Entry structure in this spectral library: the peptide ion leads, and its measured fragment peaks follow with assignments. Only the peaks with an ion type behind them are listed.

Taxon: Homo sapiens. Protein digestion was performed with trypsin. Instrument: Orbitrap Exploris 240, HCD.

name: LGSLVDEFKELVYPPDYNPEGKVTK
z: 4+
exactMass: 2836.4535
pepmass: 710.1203
peak_list:
  - [1344.681, 0.137, "y12"]
  - [1247.630, 0.199, "y11"]
  - [1119.581, 0.070, "b10 isotope"]
  - [1118.568, 0.068, "b10"]
  - [1035.545, 0.091, "y9"]
  - [872.488, 0.072, "y8"]
  - [861.432, 0.118, "b8"]
  - [758.439, 0.357, "y7"]
  - [754.370, 0.103, "y13^2"]
  - [672.843, 1.000, "y12^2"]
  - [664.336, 0.151, "y12-17^2"]
  - [663.835, 0.122, "y12-18^2"]
  - [661.384, 0.045, "y6"]
  - [624.318, 0.148, "y11^2"]
  - [587.243, 0.130, "int PPDYN"]
  - [532.346, 0.113, "y5"]
  - [511.286, 0.041, "int PEGKV"]
  - [473.202, 0.060, "int YPPD"]
  - [470.297, 0.042, "b5"]
  - [449.231, 0.056, "y12^3 isotope"]
  - [448.896, 0.051, "y12^3"]
  - [412.219, 0.059, "int PEGK"]
  - [379.724, 0.118, "y7^2"]
  - [371.224, 0.047, "b4"]
  - [357.214, 0.039, "int GSLV"]
  - [353.218, 0.045, "b4-18"]
  - [347.228, 0.055, "y3"]
  - [343.234, 0.046, "a4"]
  - [310.139, 0.193, "int PPD"]
  - [276.169, 0.041, "int FK"]
  - [261.123, 0.055, "int YP"]
  - [258.144, 0.194, "b3"]
  - [248.161, 0.128, "y2"]
  - [240.133, 0.151, "b3-18"]
  - [233.128, 0.077, "int YP-28"]
  - [227.102, 0.044, "int PE"]
  - [213.159, 0.047, "int LV"]
  - [213.087, 0.067, "int PD"]
  - [201.123, 0.064, "int SL"]
  - [185.165, 0.041, "int LV-28"]
  - [173.128, 0.056, "int SL-28"]
  - [171.112, 0.225, "b2"]
  - [147.112, 0.081, "y1"]
  - [143.118, 0.122, "a2"]
  - [136.076, 0.774, "Y immonium"]
  - [130.086, 0.040, "y1-17"]
  - [129.102, 0.255, "y1-18"]
  - [120.081, 0.082, "F immonium"]
Chance of being right: 99%

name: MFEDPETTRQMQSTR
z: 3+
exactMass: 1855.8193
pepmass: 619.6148
peak_list:
  - [889.431, 0.015, "y7-17"]
  - [863.397, 0.147, "y14^2"]
  - [790.361, 0.212, "y13^2 isotope"]
  - [789.862, 0.201, "y13^2"]
  - [781.355, 0.030, "y13-17^2"]
  - [780.854, 0.028, "y13-18^2"]
  - [750.357, 0.023, "y6"]
  - [725.340, 0.083, "y12^2"]
  - [667.827, 1.000, "y11^2"]
  - [659.318, 0.060, "y11-17^2"]
  - [658.822, 0.027, "y11-18^2"]
  - [554.780, 0.059, "y9^2"]
  - [491.259, 0.012, "y4"]
  - [392.142, 0.022, "int FED"]
  - [363.199, 0.016, "y3"]
  - [279.115, 0.077, "b2"]
  - [277.117, 0.029, "int FE"]
  - [259.140, 0.015, "y2-17"]
  - [251.121, 0.427, "a2"]
  - [249.123, 0.020, "int FE-28"]
  - [227.101, 0.027, "int PE"]
  - [213.086, 0.015, "int DP"]
  - [199.108, 0.013, "int PE-28"]
  - [175.119, 0.066, "y1"]
  - [158.094, 0.014, "y1-17"]
  - [120.081, 0.153, "F immonium"]
  - [104.053, 0.219, "M immonium"]
  - [102.055, 0.030, "E immonium"]
  - [101.071, 0.011, "Q immonium"]
Chance of being right: 99%

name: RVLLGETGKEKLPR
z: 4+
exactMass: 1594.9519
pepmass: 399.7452
peak_list:
  - [928.553, 0.051, "y8"]
  - [827.508, 0.083, "y7"]
  - [770.489, 0.043, "y6"]
  - [668.407, 0.053, "b6"]
  - [642.392, 0.291, "y5"]
  - [640.411, 0.022, "a6"]
  - [625.370, 0.017, "y5-17"]
  - [624.383, 0.027, "y5-18"]
  - [614.354, 0.048, "y11^2"]
  - [557.813, 0.501, "y10^2"]
  - [548.807, 0.132, "y10-18^2"]
  - [539.365, 0.158, "b5"]
  - [529.300, 0.050, "y9^2"]
  - [520.297, 0.100, "y9-18^2"]
  - [513.349, 0.203, "y4"]
  - [511.369, 0.029, "a5"]
  - [482.344, 0.122, "b4"]
  - [464.781, 0.393, "y8^2"]
  - [455.775, 0.034, "y8-18^2"]
  - [454.348, 0.101, "a4"]
  - [416.212, 0.033, "int ETGK"]
  - [414.258, 0.154, "y7^2"]
  - [385.747, 0.042, "y6^2"]
  - [385.255, 0.129, "y3"]
  - [369.260, 1.000, "b3"]
  - [351.249, 0.028, "b3-18"]
  - [341.265, 0.329, "a3"]
  - [288.119, 0.020, "int GET"]
  - [287.171, 0.040, "int TGK"]
  - [272.171, 0.257, "y2"]
  - [256.176, 0.247, "b2"]
  - [255.144, 0.051, "y2-17"]
  - [239.148, 0.022, "b2-17"]
  - [228.181, 0.105, "a2"]
  - [187.071, 0.127, "int GE"]
  - [186.123, 0.099, "int GK"]
  - [175.119, 0.114, "y1"]
  - [159.076, 0.091, "int TG"]
  - [158.092, 0.021, "y1-17"]
  - [157.108, 0.056, "y1-18"]
  - [141.065, 0.052, "int TG-18"]
  - [120.081, 0.038, "b2-17^2"]
  - [112.087, 0.041, "R-17 immonium"]
  - [102.055, 0.122, "E immonium"]
Chance of being right: 99%

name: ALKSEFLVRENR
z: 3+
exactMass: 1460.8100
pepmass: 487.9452
peak_list:
  - [1132.564, 0.019, "y9-17"]
  - [1045.540, 0.021, "y8-17"]
  - [916.493, 0.033, "y7-17"]
  - [769.428, 0.054, "y6-17"]
  - [695.891, 0.066, "y11^2"]
  - [656.345, 0.056, "y5-17"]
  - [639.351, 0.818, "y10^2"]
  - [630.841, 0.137, "y10-17^2"]
  - [575.304, 1.000, "y9^2"]
  - [566.794, 0.057, "y9-17^2"]
  - [566.298, 0.039, "y9-18^2"]
  - [557.281, 0.050, "y4-17"]
  - [531.787, 0.107, "y8^2"]
  - [522.782, 0.020, "y8-18^2"]
  - [482.274, 0.026, "p-18^3 isotope"]
  - [481.938, 0.019, "p-18^3"]
  - [467.267, 0.141, "y7^2"]
  - [464.263, 0.031, "y11^3"]
  - [458.261, 0.022, "y7-18^2"]
  - [426.570, 0.072, "y10^3"]
  - [418.204, 0.027, "y3"]
  - [364.150, 0.039, "int SEF"]
  - [289.161, 0.172, "y2"]
  - [272.134, 0.034, "y2-17"]
  - [242.187, 0.034, "int LK"]
  - [217.082, 0.077, "int SE"]
  - [189.087, 0.038, "int SE-28"]
  - [185.128, 0.087, "b2"]
  - [175.119, 0.143, "y1"]
  - [158.092, 0.086, "y1-17"]
  - [157.133, 0.440, "a2"]
  - [120.081, 0.172, "F immonium"]
  - [112.087, 0.058, "R-17 immonium"]
  - [102.055, 0.033, "E immonium"]
Chance of being right: 99%